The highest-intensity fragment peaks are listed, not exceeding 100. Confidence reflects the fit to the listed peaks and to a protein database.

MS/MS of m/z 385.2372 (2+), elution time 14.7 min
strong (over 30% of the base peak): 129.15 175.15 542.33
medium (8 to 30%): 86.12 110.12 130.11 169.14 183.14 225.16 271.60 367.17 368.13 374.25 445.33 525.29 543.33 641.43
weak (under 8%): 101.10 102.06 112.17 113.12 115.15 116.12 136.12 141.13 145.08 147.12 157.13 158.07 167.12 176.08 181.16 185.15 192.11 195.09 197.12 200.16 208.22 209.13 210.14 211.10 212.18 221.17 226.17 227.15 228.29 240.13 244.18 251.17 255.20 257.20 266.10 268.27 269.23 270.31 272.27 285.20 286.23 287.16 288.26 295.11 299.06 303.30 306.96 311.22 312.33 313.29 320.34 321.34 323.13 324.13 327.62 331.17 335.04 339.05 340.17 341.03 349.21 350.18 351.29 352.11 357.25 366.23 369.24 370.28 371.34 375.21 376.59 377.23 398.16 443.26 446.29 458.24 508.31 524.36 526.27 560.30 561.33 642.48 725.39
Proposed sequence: KVPAAQR
Match confidence: firm, 98%
Could also be: n/a
Formula: C33H60N12O9; Monoisotopic mass: 768.4606 Da; Share of listed intensity explained: 35%; Cleavages seen: 6 of 6; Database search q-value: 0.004; Protein match: Heterochromatin protein 1-binding protein 3 (Hp1bp3, Q3TEA8); Residues: 483-489; Observed mass: 768.460 Da; Order not fixed by the main ion series: none
Explained peaks: 101.10: a1; 175.15: y1; 200.16: a2; 228.29: b2; 271.60: y5++; 285.20: y2-H2O; 303.30: y2; 357.25: y3-NH3; 374.25: y3; 375.21: y3 iso1; 445.33: y4; 446.29: y4 iso1; 525.29: y5-NH3; 542.33: y5; 543.33: y5 iso1; 641.43: y6; 642.48: y6 iso1

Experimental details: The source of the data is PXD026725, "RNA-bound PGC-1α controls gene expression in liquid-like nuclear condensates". Sample: Mus musculus. Cleaved with trypsin. Fragment masses are of low resolution, good to about 0.5 m/z.